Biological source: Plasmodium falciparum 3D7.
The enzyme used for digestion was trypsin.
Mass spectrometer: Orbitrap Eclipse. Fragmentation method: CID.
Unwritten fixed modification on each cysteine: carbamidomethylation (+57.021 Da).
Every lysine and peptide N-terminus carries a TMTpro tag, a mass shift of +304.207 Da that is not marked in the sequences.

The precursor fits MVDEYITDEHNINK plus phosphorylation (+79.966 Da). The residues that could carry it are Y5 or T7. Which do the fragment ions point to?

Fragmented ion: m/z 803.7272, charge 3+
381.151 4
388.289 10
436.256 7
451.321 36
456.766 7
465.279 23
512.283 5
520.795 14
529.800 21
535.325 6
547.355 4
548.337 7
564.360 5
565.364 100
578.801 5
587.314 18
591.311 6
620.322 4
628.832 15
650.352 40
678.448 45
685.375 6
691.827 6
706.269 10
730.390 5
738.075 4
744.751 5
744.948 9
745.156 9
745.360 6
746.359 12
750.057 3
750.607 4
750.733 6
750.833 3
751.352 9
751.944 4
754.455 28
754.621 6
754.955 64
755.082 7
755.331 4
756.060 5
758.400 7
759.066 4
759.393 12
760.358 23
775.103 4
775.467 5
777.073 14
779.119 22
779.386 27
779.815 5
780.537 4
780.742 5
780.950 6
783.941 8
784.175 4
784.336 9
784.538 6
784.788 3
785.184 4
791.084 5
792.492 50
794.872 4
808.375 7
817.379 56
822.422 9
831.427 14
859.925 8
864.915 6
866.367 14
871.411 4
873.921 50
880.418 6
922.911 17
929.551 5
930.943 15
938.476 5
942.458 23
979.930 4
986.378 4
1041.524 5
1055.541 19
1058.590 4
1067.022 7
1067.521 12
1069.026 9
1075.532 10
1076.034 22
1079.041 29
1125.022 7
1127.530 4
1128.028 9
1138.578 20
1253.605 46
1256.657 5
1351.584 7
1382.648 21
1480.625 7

A fit to b5 at 942.458 and b6 at 1055.541 is obtained with T7 and not with Y5. Modified at T7: MVDEYIT(ph)DEHNINK.

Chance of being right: 0.99
Assignments:
int(EHN) 381.151
b1 436.256
y1 451.321
y5-NH3 2+ 456.766
y5 2+ 465.279
y6-H2O 2+ 520.795
y6 2+ 529.800
b2 535.325
y2-H2O 547.355
y2-NH3 548.337
y2 565.364
y7-NH3 2+ 578.801
y7 2+ 587.314
y8-H3PO4 2+ 628.832
b3 650.352
y3 678.448
y9-H3PO4 2+ 685.375
b10-H3PO4 2+ 760.358
y4-NH3 775.467
y4 792.492
b11-H3PO4 2+ 817.379
y11-H3PO4 2+ 831.427
b11 2+ 866.367
y11-H2O 2+ 871.411
b12-H3PO4 2+ 873.921
y11 2+ 880.418
b12 2+ 922.911
y5 929.551
b13-H3PO4 2+ 930.943
y13-H3PO4 2+ 938.476
b5 942.458
b13 2+ 979.930
b6 1055.541
y6 1058.590
b7-H3PO4 1138.578
b8-H3PO4 1253.605
y8-H3PO4 1256.657
b8 1351.584
b9-H3PO4 1382.648
b9 1480.625